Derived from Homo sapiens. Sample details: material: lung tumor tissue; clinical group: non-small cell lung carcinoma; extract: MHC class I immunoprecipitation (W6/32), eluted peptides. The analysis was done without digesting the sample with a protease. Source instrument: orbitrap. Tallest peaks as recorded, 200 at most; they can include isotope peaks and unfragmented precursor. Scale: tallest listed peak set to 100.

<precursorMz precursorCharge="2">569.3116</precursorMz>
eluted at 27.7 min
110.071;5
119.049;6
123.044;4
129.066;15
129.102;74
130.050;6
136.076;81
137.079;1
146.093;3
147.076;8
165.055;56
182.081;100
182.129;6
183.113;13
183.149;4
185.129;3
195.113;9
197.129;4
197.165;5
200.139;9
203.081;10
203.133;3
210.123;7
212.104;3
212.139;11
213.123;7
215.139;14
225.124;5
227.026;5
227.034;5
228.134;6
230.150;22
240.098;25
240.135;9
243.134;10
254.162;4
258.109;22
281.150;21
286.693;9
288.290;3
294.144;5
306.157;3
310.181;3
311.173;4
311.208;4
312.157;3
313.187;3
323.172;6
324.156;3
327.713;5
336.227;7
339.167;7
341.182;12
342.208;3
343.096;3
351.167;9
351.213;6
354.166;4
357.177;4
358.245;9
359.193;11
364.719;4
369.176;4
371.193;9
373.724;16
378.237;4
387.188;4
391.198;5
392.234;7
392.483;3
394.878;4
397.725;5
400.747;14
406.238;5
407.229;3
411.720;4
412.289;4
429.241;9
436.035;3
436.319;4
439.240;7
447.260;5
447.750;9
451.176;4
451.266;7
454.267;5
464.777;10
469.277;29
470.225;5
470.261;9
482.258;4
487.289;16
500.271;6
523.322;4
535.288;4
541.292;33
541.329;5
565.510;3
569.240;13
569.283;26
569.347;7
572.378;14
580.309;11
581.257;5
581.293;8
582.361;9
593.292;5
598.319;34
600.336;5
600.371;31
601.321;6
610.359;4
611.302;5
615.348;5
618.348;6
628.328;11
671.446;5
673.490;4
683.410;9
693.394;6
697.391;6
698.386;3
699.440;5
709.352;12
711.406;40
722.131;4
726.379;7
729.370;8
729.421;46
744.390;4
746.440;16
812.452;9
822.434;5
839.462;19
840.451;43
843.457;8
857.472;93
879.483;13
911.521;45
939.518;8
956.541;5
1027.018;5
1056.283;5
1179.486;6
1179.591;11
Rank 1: KTKEIEQVY
Confidence: firm, 99%
Elemental formula: C51H84N12O17
Calculated monoisotopic mass: 1136.6077 Da
Cleavages seen: 7 of 8
Protein match: Periphilin-1 (PPHLN1, Q8NEY8)
Residues whose order the peaks leave open: K1-T2
Assignments: 136.076 -> Y immonium | 137.079 -> Y immonium isotope | 182.081 -> y1 | 200.139 -> int. QV-CO | 212.139 -> b2-H2O | 213.123 -> b2-NH3 | 215.139 -> int. EI-CO | 225.124 -> int. EI-H2O | 228.134 -> int. QV | 230.150 -> b2 | 240.098 -> int. EQ-H2O | 243.134 -> int. EI | 258.109 -> int. EQ | 281.150 -> y2 | 339.167 -> int. EQV-H2O | 341.182 -> int. TKE-H2O | 357.177 -> int. EQV | 358.245 -> b3 | 359.193 -> int. TKE | 371.193 -> int. IEQ | 391.198 -> y3-H2O | 429.241 -> b7 2+ | 469.277 -> b4-H2O | 470.261 -> b4-NH3 | 487.289 -> b4 | 500.271 -> int. KEIE | 572.378 -> a5 | 582.361 -> b5-H2O | 600.371 -> b5 | 711.406 -> b6-H2O | 729.421 -> b6 | 839.462 -> b7-H2O | 840.451 -> b7-NH3 | 857.472 -> b7 | 939.518 -> b8-NH3 | 956.541 -> b8